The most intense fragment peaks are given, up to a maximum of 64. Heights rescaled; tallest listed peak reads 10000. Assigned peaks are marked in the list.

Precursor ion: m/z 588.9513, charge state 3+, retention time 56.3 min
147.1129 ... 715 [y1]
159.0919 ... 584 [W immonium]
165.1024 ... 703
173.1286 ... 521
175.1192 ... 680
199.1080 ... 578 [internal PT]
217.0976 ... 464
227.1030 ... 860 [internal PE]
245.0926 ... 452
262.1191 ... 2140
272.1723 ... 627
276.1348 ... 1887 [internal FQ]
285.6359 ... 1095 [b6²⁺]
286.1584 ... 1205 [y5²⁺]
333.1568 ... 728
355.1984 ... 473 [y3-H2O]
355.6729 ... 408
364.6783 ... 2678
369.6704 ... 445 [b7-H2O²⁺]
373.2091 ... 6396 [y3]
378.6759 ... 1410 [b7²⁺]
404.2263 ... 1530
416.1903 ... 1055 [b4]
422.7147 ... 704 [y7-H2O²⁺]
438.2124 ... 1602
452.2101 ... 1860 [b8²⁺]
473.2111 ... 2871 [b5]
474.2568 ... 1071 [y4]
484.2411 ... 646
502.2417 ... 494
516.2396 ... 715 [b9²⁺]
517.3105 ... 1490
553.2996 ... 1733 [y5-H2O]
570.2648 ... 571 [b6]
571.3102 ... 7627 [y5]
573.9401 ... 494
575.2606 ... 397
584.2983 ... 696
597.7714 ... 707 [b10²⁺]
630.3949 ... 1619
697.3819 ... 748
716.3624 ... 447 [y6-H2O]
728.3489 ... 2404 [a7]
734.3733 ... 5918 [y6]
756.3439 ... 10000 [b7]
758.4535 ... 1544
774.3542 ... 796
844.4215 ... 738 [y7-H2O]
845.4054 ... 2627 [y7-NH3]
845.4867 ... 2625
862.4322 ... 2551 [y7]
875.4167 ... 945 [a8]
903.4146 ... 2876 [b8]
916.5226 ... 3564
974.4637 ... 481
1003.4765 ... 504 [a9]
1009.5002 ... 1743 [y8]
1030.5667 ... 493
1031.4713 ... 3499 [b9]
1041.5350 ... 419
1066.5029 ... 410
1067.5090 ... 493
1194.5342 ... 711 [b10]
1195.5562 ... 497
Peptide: SRGDGPWFQYPTPEK (prob. 99%)
Modified residues: none; Molecular formula: C81H113N21O24; Error: +3.0 ppm; Share of listed intensity explained: 70%; Stretches of unproven order: S1-D4, P13-E14
Probably mixed in: FNASQLITQR, 2+, precursor 589.32. Ions: 175.12 y1, 262.12 b2, 333.16 b3, 404.23 y3, 517.31 y4, 630.39 y5, 758.45 y6, 845.49 y7, 916.52 y8, 1030.57 y9

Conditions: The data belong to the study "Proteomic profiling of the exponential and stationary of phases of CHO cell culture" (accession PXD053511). Sample origin: Cricetulus griseus. Cells treated briefly with cycloheximide, pelleted, RIPA lysis with sonication, semi-automated SP3 tryptic digestion; nano-LC C18 (50 cm PepMap) 140 min gradient, Orbitrap Eclipse positive-mode DDA with HCD, Orbitrap MS2. Recorded for this sample: strain: CHO-K1GS (non-antibody producing); material: cell pellet; medium: CD FortiCHO with 4 mM L-glutamine; treatment: cycloheximide before harvest; dose: 100 µg/ml for 5 min; time: 96 h (exponential phase). Peptides were produced with trypsin as the protease. Instrument: Orbitrap Eclipse, HCD.